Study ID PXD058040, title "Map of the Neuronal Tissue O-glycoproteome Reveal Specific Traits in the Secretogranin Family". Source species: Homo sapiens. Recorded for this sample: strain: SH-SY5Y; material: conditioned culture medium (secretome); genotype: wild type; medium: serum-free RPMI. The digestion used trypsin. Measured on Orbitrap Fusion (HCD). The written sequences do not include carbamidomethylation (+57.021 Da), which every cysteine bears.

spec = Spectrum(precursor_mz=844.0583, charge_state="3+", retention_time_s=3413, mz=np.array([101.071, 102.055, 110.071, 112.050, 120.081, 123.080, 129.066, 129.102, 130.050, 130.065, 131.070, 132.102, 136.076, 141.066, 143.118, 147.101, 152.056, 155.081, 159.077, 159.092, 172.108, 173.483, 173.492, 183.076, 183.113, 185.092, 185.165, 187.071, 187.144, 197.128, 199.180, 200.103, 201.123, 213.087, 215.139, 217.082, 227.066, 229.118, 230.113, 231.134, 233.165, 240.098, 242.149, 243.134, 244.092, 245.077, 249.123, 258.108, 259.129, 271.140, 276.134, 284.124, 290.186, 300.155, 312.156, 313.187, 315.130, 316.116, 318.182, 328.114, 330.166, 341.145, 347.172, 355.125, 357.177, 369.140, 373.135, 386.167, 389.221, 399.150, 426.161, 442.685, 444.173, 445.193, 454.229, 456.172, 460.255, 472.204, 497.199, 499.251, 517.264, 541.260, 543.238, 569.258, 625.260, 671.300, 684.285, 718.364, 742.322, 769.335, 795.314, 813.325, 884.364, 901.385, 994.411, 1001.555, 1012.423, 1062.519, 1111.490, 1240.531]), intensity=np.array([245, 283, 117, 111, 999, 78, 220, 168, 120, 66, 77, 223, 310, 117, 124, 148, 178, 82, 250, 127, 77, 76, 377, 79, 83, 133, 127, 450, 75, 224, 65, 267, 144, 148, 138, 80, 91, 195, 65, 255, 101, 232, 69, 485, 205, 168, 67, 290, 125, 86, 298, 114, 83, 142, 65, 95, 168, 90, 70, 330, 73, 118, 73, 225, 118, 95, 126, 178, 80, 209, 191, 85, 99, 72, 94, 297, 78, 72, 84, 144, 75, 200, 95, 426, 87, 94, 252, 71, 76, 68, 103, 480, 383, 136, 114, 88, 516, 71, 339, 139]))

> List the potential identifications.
{"DPDAGIDEAQVEQDAQALFQAGEL": 0.99}

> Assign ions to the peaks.
101.071 is imm. Q | 102.055 is imm. E | 120.081 is imm. F | 132.102 is y1 | 185.092 is a2 | 213.087 is b2 | 240.098 is int. AGE-H2O | 242.149 is int. AGI | 243.134 is y2-H2O | 244.092 is int. DAG | 258.108 is int. AGE | 271.140 is int. AQA | 284.124 is int. PDA | 300.155 is y3-H2O | 313.187 is int. QAL | 315.130 is int. QDA | 316.116 is int. DEA | 328.114 is b3 | 341.145 is int. PDAG | 347.172 is int. FQA | 355.125 is int. EQD-H2O | 357.177 is int. QVE | 373.135 is int. EQD | 386.167 is int. DAQA | 389.221 is int. LFQ | 399.150 is b4 | 444.173 is int. DEAQ | 454.229 is int. PDAGI | 456.172 is b5 | 460.255 is int. QALF | 472.204 is int. VEQD | 499.251 is y5-H2O | 517.264 is y5 | 541.260 is a6 | 569.258 is b6 | 684.285 is b7 | 795.314 is b8-H2O | 813.325 is b8 | 884.364 is b9 | 994.411 is b10-H2O | 1012.423 is b10 | 1111.490 is b11 | 1240.531 is b12

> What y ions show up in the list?
y1 and y5.

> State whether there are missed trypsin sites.
No, none.

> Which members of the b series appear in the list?
b2, b3, b4, b5, b6, b7, b8, b9, b10, b11 and b12.

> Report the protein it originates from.
Annexin A5 (ANXA5, P08758), residues 162 to 185.